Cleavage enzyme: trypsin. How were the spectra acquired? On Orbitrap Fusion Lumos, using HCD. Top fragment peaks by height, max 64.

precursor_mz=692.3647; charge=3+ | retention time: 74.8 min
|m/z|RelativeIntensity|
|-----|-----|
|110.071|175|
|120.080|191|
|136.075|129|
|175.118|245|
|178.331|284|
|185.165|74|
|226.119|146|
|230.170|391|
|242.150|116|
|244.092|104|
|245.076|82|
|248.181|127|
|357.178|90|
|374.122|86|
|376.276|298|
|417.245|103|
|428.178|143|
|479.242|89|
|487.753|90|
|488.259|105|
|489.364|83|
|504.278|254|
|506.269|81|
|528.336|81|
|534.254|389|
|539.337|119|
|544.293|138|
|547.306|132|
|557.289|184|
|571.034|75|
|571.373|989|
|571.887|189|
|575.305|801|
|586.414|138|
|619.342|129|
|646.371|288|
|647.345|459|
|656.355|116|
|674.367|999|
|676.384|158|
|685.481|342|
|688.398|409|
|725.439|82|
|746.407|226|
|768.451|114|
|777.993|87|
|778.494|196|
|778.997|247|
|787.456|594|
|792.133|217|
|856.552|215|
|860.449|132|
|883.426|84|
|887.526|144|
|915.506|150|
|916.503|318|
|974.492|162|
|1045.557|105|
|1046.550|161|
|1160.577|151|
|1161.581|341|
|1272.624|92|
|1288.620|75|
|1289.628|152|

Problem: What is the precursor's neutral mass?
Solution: Evaluating 3 × (m/z − 1.00728) gives 2074.072 Da.

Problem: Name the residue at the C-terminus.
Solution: It is arginine (R).

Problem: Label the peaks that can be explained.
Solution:
ion	m/z
y1 +R	175.118
y3 +LE	417.245
y4 +S	504.278
y6 +LA	688.398
y8 +EV	916.503
y9 +E	1045.557
y10 +D	1160.577
b4	488.259
b5 +S	575.305
b6 +V	674.367
b7 +L	787.456
b8 +Q	915.506
b11 +DEE	1288.620
b5-H2O	557.289
b6-H2O	656.355
a5	547.306
a6	646.371
internal LQD	357.178
internal DEE	374.122
tag ion	230.170

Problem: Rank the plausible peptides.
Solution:
* (tmt)-GGSGSVLQDEEVLASLER, confident, 99%